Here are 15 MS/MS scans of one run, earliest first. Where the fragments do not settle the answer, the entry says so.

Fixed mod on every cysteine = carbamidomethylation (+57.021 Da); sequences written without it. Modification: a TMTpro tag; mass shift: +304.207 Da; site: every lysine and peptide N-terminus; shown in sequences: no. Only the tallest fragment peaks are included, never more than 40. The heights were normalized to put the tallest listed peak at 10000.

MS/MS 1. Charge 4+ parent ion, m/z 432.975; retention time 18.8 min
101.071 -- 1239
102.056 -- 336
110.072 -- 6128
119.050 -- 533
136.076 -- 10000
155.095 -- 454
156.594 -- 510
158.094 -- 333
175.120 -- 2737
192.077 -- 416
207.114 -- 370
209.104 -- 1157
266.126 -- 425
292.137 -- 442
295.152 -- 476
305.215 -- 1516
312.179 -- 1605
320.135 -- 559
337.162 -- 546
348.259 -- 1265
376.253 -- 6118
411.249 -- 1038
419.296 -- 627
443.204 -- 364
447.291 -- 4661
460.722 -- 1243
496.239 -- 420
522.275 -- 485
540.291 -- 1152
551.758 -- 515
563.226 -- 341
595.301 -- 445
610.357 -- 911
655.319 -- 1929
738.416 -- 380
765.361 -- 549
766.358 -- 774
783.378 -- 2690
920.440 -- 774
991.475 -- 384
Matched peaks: y1 +R at 175.12, y2 +H at 312.18, y2++ at 156.59, y3 +V at 411.25, y4 +E at 540.29, y5 +D at 655.32, y6 +Q at 783.38, y7 +H at 920.44, y7++ at 460.72, y8 +A at 991.48, y8++ at 496.24, b1 +A at 376.25, b2 +A at 447.29, b3 +Y at 610.36, b4 +Q at 738.42, b8++ at 595.30, y1-NH3 at 158.09, y2-NH3 at 295.15, y4-H2O at 522.28, y6-H2O at 765.36, y6-NH3 at 766.36, y9-NH3++ at 551.76, a1 at 348.26, a2 at 419.30, int AH at 209.10, int HQ at 266.13, int QAH at 337.16, Imm-Q at 101.07, Imm-E at 102.06, Imm-H at 110.07, Imm-Y at 136.08, intact tag at 305.22
Candidate peptides:
- AAYQAHQDEVHR | 99%
Elemental formula: C68[13C]7H114N22[15N]2O23
Bond coverage: 11 of 11
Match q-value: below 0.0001

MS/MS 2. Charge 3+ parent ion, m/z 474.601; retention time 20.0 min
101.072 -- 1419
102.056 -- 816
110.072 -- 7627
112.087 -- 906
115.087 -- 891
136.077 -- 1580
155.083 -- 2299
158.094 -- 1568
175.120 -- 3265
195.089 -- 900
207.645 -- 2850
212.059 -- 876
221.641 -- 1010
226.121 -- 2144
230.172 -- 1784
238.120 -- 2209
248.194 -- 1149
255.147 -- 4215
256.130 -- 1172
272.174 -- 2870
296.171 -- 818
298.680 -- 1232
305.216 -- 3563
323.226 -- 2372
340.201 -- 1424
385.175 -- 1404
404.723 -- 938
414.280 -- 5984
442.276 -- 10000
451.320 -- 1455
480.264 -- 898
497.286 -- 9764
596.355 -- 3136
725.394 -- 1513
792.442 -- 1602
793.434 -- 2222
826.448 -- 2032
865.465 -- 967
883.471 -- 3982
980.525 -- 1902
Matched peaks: y1 +R at 175.12, y2 +P at 272.17, y4 +PQ at 497.29, y6 +EV at 725.39, y8 +GT at 883.47, y9 +P at 980.53, b1 +H at 442.28, b1++ at 221.64, b3 +PG at 596.36, b3++ at 298.68, b5 +TE at 826.45, y1-NH3 at 158.09, y2-NH3 at 255.15, y4-NH3 at 480.26, y8-H2O at 865.47, b4-H2O++ at 340.20, b5-H2O++ at 404.72, a1 at 414.28, int PG at 155.08, int PQ at 226.12, int PGT-H2O at 238.12, int PGT at 256.13, int PGTE at 385.18, Imm-Q at 101.07, Imm-E at 102.06, Imm-H at 110.07, Imm-R-NH3 at 112.09, intact tag at 305.22
Candidate peptides:
- HPGTEVPQPR | 99%
Elemental formula: C56[13C]7H101N17[15N]2O18
Bond coverage: 8 of 9
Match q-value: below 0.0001

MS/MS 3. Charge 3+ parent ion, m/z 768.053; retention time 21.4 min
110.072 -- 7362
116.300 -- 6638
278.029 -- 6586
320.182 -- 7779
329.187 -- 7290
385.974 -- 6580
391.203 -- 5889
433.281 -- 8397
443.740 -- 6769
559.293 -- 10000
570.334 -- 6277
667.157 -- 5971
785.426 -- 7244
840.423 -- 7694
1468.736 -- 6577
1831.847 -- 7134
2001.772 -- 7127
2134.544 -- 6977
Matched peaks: b2 +QH at 570.33, b3++ +S at 329.19, b4 +Q at 785.43, b5++ +T at 443.74, y8-CH4SO at 840.42, b3-H2O++ at 320.18, Imm-H at 110.07
Candidate peptides:
- QHSQTPSTLNPTM[Oxidation]PASER | 90%
Elemental formula: C89[13C]7H157N27[15N]2O34S
Bond coverage: 4 of 17
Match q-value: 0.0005

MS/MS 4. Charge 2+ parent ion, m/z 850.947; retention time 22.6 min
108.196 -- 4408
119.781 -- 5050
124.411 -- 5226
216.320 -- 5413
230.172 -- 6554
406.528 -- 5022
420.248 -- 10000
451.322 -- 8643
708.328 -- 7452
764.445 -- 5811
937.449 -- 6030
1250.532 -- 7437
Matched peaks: y1 +K at 451.32, y4 +PTD at 764.45, b1 +D at 420.25, b4 +ACG at 708.33, b7 +ATG at 937.45
Candidate peptides:
- DACGATGPTDK | 90%
Elemental formula: C58[13C]14H119N15[15N]4O25S
Bond coverage: 4 of 10
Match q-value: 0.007

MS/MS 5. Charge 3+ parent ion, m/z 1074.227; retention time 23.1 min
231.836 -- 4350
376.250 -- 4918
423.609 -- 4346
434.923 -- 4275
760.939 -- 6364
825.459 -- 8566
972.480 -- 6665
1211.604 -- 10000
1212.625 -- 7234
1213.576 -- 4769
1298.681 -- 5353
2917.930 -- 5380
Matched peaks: y9 at 972.48, y12 +PAA at 1211.60, b1 +A at 376.25, b9++ at 760.94, b10++ +E at 825.46
Candidate peptides:
- AKPAAQSEEETATSPAASPTPQSAER | 60%

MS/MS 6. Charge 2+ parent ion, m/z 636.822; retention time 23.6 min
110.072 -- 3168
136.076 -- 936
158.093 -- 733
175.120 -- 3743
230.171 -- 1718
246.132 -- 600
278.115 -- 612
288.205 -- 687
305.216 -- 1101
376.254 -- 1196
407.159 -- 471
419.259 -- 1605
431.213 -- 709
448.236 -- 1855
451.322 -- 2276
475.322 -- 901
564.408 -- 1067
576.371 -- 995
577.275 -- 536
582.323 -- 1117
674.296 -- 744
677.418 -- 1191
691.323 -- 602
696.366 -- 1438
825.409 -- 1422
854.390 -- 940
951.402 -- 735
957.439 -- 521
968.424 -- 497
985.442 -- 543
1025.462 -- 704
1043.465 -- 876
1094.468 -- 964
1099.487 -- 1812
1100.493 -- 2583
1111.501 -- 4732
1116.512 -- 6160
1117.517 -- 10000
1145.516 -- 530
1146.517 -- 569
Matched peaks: y1 +R at 175.12, y2 +I at 288.21, y3 +C at 448.24, y4 +E at 577.28, y5 +N at 691.32, y6 +Y at 854.39, b1 +N at 419.26, b2 +Y at 582.32, b3 +N at 696.37, b4 +E at 825.41, b5 +C at 985.44, y1-NH3 at 158.09, y3-NH3 at 431.21, y5-NH3 at 674.30, b5-NH3 at 968.42, int YNE at 407.16, Imm-Y at 136.08, intact tag at 305.22
Candidate peptides:
- NYNECIR | 99%
Elemental formula: C47[13C]7H86N14[15N]2O17S
Bond coverage: 6 of 6
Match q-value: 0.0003

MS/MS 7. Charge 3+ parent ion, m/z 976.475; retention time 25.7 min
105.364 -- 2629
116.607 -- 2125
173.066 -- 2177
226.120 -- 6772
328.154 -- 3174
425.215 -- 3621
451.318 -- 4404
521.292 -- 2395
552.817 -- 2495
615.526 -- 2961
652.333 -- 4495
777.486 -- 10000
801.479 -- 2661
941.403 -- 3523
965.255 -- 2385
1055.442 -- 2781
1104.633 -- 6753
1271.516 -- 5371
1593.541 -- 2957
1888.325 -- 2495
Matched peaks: y1 +K at 451.32, y4 +PTQ at 777.49, y7 +PET at 1104.63, y7++ at 552.82, b2 +SE at 521.29, b3 +M at 652.33, b5 +CE at 941.40, b6 +N at 1055.44, b8 +SE at 1271.52, int QP at 226.12, int PET at 328.15, int QPQA at 425.22
Candidate peptides:
- SEMCENSEQPQAQPETPTQK | 90%
Elemental formula: C108[13C]14H197N29[15N]4O45S2
Bond coverage: 8 of 19
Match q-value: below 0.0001

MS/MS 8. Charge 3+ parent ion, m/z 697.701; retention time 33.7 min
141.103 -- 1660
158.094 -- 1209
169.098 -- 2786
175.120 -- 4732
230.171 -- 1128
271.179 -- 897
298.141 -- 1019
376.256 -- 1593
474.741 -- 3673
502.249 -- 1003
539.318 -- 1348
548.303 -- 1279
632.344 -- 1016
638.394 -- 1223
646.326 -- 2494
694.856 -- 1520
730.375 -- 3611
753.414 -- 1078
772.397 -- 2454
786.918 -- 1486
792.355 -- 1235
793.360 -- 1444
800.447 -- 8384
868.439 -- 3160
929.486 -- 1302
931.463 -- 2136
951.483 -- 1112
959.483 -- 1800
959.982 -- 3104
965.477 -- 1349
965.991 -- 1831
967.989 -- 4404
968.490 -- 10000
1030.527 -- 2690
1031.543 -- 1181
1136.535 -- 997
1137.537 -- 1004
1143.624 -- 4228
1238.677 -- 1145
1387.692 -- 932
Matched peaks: y1 +R at 175.12, y7 at 800.45, y8 +E at 929.49, y10 +IT at 1143.62, y12 +ED at 1387.69, y13++ +R at 772.40, b1 +A at 376.26, b3 +GD at 548.30, b6++ +RED at 474.74, b9++ +ITE at 646.33, b10++ +P at 694.86, b11++ +A at 730.38, b12++ +I at 786.92, y1-NH3 at 158.09, y2-NH3 at 271.18, y4-NH3 at 502.25, int PA-CO at 141.10, int PA at 169.10, int EPA at 298.14
Candidate peptides:
- AGDREDITEPAICALR | 99%
Elemental formula: C81[13C]7H148N24[15N]2O30S
Bond coverage: 10 of 15
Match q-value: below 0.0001

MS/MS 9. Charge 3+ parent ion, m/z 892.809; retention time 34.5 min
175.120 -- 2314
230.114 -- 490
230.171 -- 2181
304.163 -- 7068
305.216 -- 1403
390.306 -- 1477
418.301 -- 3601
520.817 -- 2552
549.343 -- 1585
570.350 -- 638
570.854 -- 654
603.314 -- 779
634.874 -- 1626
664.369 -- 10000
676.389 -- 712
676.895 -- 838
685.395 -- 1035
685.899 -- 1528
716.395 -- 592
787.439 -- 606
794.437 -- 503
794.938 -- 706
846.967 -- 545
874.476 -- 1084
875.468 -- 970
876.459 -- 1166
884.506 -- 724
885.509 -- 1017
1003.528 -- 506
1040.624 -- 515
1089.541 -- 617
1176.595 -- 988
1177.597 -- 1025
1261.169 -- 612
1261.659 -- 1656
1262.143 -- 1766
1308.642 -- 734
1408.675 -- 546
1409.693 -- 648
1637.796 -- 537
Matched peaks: y1 +R at 175.12, y2 +E at 304.16, y5 +ALD at 603.31, y6 +L at 716.40, y7 +A at 787.44, y8 +S at 874.48, y10 +SQ at 1089.54, y11 +S at 1176.60, y13 +TM at 1408.68, b4 at 1040.62, b4++ at 520.82, b5++ +V at 570.35, b6++ +E at 634.87, b7++ +T at 685.40, b9++ +MS at 794.44, b7-H2O++ at 676.39, intact tag at 305.22, b5++ isotope at 570.85, b7-H2O++ isotope at 676.90, b7++ isotope at 685.90, b9++ isotope at 794.94, y11 isotope at 1177.60
Candidate peptides:
- KTSDVETMSSQSALALDER | 99%
Elemental formula: C99[13C]14H192N26[15N]4O41S
Bond coverage: 12 of 18
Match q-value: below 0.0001

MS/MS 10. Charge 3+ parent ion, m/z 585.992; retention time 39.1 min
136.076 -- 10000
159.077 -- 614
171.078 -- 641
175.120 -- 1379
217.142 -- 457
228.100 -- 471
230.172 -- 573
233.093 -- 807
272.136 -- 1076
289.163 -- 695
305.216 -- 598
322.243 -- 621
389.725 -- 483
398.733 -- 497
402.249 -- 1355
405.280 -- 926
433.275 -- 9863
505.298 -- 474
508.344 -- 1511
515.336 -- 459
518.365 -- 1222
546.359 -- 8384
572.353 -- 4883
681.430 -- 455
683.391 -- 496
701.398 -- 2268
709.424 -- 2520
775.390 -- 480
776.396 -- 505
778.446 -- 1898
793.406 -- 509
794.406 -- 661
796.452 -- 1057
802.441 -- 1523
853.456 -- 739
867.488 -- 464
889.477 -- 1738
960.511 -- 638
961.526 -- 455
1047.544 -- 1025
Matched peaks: y1 +R at 175.12, y2 +N at 289.16, y3 +L at 402.25, y4 +L at 515.34, y5 +G at 572.35, y6 +E at 701.40, y7 +T at 802.44, y8 +S at 889.48, y9 +A at 960.51, y10 +S at 1047.54, b1 +Q at 433.28, b2 +L at 546.36, b3 +Y at 709.42, b4 +S at 796.45, b5 +A at 867.49, y2-NH3 at 272.14, y6-H2O at 683.39, b4-H2O at 778.45, a1 at 405.28, a2 at 518.37, a3 at 681.43, int SA at 159.08, Imm-Y at 136.08, intact tag at 305.22
Candidate peptides:
- QLYSASTEGLLNR | 99%
Elemental formula: C70[13C]7H127N19[15N]2O25
Bond coverage: 12 of 12
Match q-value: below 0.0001

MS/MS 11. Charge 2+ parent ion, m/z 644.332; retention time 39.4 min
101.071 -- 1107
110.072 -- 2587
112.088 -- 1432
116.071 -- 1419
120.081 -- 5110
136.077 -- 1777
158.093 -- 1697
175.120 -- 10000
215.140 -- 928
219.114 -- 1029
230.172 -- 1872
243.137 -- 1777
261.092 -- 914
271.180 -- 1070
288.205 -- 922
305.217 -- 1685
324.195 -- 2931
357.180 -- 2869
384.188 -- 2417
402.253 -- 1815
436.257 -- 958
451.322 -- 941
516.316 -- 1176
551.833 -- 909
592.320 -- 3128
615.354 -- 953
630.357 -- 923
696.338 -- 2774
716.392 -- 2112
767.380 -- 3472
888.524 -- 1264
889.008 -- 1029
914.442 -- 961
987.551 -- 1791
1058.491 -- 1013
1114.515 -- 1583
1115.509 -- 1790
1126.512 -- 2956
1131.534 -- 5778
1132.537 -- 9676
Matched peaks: y1 +R at 175.12, y5 at 592.32, b1 +M at 436.26, b3 +ME at 696.34, b4 +A at 767.38, b5 +F at 914.44, y1-NH3 at 158.09, Imm-Q at 101.07, Imm-R-NH3 at 112.09, Imm-F at 120.08, intact tag at 305.22
Candidate peptides:
- MMEAFAQR | 98%
Elemental formula: C49[13C]7H91N13[15N]2O15S2
Bond coverage: 5 of 7
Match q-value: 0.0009

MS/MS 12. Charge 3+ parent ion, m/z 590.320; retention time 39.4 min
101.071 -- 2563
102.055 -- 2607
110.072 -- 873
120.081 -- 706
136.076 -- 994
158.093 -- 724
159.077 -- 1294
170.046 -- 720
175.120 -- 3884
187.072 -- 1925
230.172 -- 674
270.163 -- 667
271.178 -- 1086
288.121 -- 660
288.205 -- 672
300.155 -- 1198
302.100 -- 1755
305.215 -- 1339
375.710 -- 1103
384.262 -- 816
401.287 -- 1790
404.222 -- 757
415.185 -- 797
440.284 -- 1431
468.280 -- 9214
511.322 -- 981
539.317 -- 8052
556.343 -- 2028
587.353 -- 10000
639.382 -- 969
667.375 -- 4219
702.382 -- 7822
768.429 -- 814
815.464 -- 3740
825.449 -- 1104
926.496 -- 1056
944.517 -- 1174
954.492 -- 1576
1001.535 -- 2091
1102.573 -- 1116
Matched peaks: y1 +R at 175.12, y2 +L at 288.21, y3 +L at 401.29, y5 +GE at 587.35, y6 +D at 702.38, y7 +I at 815.46, y8 +E at 944.52, y9 +G at 1001.54, y10 +T at 1102.57, b1 +Y at 468.28, b2 +A at 539.32, b3 +Q at 667.38, b4 +T at 768.43, b5 +G at 825.45, b6 +E at 954.49, y1-NH3 at 158.09, y2-NH3 at 271.18, y3-NH3 at 384.26, y8-H2O at 926.50, a1 at 440.28, a2 at 511.32, a3 at 639.38, int TG at 159.08, int GE at 187.07, int TGE at 288.12, int GEI at 300.16, int DGE at 302.10, int GEID at 415.19, Imm-Q at 101.07, Imm-E at 102.06, Imm-Y at 136.08, intact tag at 305.22
Candidate peptides:
- YAQTGEIDGELLR | 99%
Elemental formula: C71[13C]7H126N18[15N]2O26
Bond coverage: 11 of 12
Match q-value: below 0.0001

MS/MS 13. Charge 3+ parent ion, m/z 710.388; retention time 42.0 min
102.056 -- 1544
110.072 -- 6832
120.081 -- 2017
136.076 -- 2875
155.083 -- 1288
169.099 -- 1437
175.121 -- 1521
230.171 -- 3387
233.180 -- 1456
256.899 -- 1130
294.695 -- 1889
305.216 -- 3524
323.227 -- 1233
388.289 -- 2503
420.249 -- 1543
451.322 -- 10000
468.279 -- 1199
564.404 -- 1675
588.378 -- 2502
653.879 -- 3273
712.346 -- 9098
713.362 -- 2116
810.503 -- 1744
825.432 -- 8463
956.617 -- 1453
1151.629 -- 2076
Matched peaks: y1 +K at 451.32, y2 +H at 588.38, y2++ at 294.70, b1 +Y at 468.28, b3 +ED at 712.35, b4 +I at 825.43, int PA at 169.10, Imm-E at 102.06, Imm-H at 110.07, Imm-F at 120.08, Imm-Y at 136.08, intact tag at 305.22
Candidate peptides:
- YEDIPAAQFMAHK | 90%
Elemental formula: C85[13C]14H151N19[15N]4O26S
Bond coverage: 5 of 12
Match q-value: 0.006

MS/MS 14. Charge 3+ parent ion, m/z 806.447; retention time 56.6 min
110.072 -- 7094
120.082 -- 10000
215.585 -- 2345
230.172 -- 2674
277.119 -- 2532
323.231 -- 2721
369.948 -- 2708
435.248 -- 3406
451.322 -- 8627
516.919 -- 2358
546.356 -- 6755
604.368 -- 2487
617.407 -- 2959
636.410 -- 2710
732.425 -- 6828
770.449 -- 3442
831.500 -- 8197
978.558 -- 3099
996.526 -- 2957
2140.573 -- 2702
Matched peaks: y1 +K at 451.32, y4 +GDF at 770.45, y6 +PE at 996.53, b2 +LQ at 546.36, b5 +IGD at 831.50, b6 +F at 978.56, Imm-F at 120.08
Candidate peptides:
- LQIGDFISVSGPEGDFK | 90%
Elemental formula: C98[13C]14H175N21[15N]4O33
Bond coverage: 6 of 16
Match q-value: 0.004

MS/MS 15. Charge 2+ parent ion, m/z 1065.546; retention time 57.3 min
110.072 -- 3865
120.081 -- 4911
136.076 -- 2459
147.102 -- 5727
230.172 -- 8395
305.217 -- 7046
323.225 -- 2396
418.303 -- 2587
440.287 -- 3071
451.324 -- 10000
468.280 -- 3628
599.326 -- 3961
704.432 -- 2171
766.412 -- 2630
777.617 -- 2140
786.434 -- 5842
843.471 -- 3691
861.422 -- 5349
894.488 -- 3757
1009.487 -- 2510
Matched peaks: y1 +K at 451.32, y5 at 894.49, b1 +Y at 468.28, b2 +M at 599.33, b4 +FD at 861.42, a1 at 440.29, Imm-F at 120.08, Imm-Y at 136.08, intact tag at 305.22
Candidate peptides:
- YMFDFLDEQADK | 90%
Elemental formula: C85[13C]14H146N16[15N]4O29S
Bond coverage: 5 of 11
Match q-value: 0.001

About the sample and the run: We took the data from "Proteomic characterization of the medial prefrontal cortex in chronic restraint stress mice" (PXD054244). Source species: Mus musculus. Conditions of this sample: material: medial prefrontal cortex. Digestion of the proteins employed trypsin. Instrument of acquisition: Orbitrap Fusion Lumos.